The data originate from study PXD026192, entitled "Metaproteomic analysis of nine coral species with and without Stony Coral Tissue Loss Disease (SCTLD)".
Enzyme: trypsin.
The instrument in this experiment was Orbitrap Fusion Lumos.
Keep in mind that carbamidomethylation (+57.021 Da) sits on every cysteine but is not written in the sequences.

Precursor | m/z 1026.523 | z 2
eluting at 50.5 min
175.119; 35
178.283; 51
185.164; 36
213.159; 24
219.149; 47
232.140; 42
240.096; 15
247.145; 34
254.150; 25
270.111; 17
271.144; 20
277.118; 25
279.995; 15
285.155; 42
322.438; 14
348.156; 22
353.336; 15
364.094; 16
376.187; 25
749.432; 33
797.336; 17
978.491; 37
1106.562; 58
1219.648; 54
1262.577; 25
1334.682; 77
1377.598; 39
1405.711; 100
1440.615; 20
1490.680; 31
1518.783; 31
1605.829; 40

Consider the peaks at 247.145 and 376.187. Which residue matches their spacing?
The step is 129.042; glutamate (E) has residue mass 129.043 and matches it.

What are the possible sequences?
- VFEASLADLQNDEVAFRK: firm, 99%

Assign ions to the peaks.
219.15 (a2), 247.15 (b2), 277.12 (internal FE), 348.16 (internal FEA), 376.19 (b3), 749.43 (y6), 1106.56 (y9), 1219.65 (y10), 1334.68 (y11), 1405.71 (y12), 1518.78 (y13), 1605.83 (y14)

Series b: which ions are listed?
b2 and b3.